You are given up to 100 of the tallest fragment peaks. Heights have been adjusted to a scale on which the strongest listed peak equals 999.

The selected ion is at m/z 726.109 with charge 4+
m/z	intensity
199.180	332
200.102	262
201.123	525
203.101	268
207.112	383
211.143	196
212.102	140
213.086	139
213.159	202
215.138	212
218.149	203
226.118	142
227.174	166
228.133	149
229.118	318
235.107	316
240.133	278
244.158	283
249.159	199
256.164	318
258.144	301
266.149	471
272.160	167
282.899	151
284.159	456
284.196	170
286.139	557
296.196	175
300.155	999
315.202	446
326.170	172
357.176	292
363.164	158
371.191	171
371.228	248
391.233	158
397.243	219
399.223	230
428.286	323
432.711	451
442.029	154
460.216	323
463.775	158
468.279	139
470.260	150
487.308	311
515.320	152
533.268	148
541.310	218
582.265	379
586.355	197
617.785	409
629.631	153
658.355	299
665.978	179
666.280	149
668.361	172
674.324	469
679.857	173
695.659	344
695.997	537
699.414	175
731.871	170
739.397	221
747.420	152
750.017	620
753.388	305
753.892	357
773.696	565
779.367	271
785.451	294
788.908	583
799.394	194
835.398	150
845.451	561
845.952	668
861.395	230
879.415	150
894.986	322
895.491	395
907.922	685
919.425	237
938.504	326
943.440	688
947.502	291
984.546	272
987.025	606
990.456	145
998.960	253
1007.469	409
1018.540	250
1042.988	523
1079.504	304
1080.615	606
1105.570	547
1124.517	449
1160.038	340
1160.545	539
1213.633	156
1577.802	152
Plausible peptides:
  LGEVALAYAQAGC[+57.0215]HIIAPSDMMDGRVR (0.99)
PTMs: carbamidomethylation on C13
Monoisotopic mass: 2900.4095 Da
Share of listed intensity explained: 39%
Bonds covered: 16 of 26
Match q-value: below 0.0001
Protein's organism: Sparus aurata
Order not fixed by the main ion series: L1-E3, H14-I15, P18-D20, M21-D23, G24-R27
Peak identities:
487.308  y4
244.158  y4^2
432.711  y7^2
582.265  y10^2
617.785  y11^2
674.324  y12^2
799.394  y14^2
533.268  y14^3
879.415  y15^2
907.922  y16^2
943.440  y17^2
1007.469  y18^2
1042.988  y19^2
695.659  y19^3
1124.517  y20^2
750.017  y20^3
1160.038  y21^2
773.696  y21^3
300.155  b3
399.223  b4
470.260  b5
998.960  y18-NH3^2
272.160  a3
371.228  a4
256.164  internal-ALA
284.196  internal-VAL
286.139  internal-GEV
357.176  internal-GEVA
363.164  internal-YAQ
695.997  y19^3 13C
1160.545  y21^2 13C

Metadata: Sample: Sparus aurata. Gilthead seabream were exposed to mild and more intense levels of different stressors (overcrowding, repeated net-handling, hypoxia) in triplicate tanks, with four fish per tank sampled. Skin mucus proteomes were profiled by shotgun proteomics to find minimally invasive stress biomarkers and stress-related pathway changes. Recorded for this sample: material: skin mucus; treatment: hypoxia. Digest: trypsin. Spectra were acquired on Q Exactive.